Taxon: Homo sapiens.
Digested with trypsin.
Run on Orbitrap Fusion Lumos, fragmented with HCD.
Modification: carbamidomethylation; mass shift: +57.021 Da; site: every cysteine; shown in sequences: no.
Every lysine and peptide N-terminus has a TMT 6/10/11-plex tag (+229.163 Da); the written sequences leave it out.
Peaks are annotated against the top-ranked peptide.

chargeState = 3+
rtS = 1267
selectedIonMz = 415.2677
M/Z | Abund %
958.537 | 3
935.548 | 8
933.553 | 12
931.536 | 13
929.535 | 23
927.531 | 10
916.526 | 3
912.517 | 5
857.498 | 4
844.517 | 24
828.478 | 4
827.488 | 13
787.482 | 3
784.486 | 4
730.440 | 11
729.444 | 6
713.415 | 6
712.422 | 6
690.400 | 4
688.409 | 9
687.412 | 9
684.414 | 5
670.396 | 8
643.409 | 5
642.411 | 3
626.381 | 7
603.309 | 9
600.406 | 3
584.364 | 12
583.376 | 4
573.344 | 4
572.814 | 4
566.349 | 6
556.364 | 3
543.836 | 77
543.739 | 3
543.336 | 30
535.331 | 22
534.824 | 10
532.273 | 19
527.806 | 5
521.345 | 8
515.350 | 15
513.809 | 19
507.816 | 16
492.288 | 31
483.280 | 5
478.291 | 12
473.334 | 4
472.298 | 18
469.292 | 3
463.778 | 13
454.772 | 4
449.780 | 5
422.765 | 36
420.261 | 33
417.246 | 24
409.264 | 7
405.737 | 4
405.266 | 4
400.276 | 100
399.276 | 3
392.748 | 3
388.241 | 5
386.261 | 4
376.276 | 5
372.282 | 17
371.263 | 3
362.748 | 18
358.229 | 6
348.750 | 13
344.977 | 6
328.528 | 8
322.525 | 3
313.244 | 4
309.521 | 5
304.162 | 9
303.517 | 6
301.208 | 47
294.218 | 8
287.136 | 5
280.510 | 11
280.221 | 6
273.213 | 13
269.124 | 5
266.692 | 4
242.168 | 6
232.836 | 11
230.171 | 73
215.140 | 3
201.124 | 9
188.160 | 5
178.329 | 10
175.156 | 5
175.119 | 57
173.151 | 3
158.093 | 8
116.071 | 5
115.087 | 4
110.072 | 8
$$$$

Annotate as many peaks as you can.
b2 = 400.276, cleaved tag = 230.171, y1 = 175.119, b1 = 301.208, y5(2+) = 422.765, y5 = 844.517, y6(2+) = 472.298, a2 = 372.282, y2-NH3 = 515.350, a1 = 273.213, y5-NH3 = 827.488, b4 = 584.364, y4-NH3 = 730.440, y1-NH3 = 158.093, prec-H2O(3+) = 409.264, b5 = 712.422, b4-H2O = 566.349, y3-NH3 = 643.409, y2(2+) = 266.692, a4 = 556.364

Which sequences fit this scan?
1. AVPSQKR - 95%

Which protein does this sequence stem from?
Protein S100-A11 (S100A11, P31949), residues 98 to 104.

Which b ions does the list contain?
b1, b2, b4 and b5.